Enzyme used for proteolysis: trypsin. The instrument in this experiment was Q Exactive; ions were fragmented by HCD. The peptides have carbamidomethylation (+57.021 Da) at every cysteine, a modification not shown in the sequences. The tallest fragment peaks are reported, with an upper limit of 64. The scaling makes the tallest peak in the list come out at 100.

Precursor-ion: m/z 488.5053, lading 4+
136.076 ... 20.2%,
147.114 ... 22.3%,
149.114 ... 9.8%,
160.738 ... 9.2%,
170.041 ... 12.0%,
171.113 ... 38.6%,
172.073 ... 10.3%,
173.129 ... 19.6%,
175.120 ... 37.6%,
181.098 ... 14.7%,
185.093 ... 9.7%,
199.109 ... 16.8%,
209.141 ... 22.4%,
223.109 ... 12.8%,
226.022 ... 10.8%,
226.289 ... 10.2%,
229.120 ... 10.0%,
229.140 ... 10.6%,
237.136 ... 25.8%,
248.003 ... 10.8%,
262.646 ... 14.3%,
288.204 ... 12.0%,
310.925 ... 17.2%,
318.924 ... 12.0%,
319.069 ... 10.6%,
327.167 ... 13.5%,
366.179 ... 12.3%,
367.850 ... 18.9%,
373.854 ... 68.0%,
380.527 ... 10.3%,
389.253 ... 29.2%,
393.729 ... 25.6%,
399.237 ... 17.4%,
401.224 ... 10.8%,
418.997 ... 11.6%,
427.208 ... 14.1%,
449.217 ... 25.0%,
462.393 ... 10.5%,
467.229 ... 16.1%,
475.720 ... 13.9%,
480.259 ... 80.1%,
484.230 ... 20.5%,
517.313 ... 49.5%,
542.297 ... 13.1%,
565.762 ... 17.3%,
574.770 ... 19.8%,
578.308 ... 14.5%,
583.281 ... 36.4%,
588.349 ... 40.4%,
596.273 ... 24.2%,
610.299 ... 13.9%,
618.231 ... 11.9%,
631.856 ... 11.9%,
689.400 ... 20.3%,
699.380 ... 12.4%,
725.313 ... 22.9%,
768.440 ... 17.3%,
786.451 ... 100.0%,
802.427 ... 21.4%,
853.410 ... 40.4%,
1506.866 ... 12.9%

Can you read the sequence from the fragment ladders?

Precursor m/z = 488.5053, charge = 4+, neutral mass = 1949.992 Da.

y ions: C-terminus first, starting mass water plus a proton (19.018):
y1 175.120: +156.102 = R
y2 288.204: +113.084 = L/I
y3 389.253: +101.049 = T
y4 517.313: +128.060 = Q
y5 588.349: +71.036 = A
y6 689.400: +101.051 = T
y7 786.451: +97.051 = P
Remaining mass between the last y ion and MH+: 1164.55 = a gap of unknown composition

Reading the b ions from the N-terminus, with a proton (1.007) as the start:
b2 237.136: +236.129 = a gap that may be H + V (this step gives no order)
b3 366.179: +129.043 = E
b4 467.229: +101.050 = T
b5 596.273: +129.044 = E
b6 725.313: +129.040 = E
b7 853.410: +128.097 = K

The complement of y 786.451 lies 312.15 from b 853.410: a gap of unknown composition

Putting the steps together: [236.129]ETEEK[312.15]PTAQTLR. This is not a full sequence. Leu and Ile weigh the same, so both are written L.

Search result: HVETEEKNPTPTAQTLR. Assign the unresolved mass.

HV accounts for the 236.129 gap (calc. 236.127).
NPT accounts for the 312.15 gap (calc. 312.143).
Total: 1949.981 Da calculated, 1949.992 Da from the precursor.

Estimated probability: 0.99
Peak assignments:
171.113,int(PT-CO)
175.120,y1+
181.098,int(PT-H2O)
199.109,int(PT)
209.141,a2+
229.120,int(VE)
237.136,b2+
288.204,y2+
366.179,b3+
389.253,y3+
393.729,y7++
427.208,b7++
449.217,b4-H2O+
467.229,b4+
475.720,b8-NH3++
484.230,b8++
517.313,y4+
574.770,b10-NH3++
583.281,b10++
588.349,y5+
596.273,b5+
689.400,y6+
725.313,b6+
768.440,y7-H2O+
786.451,y7+
853.410,b7+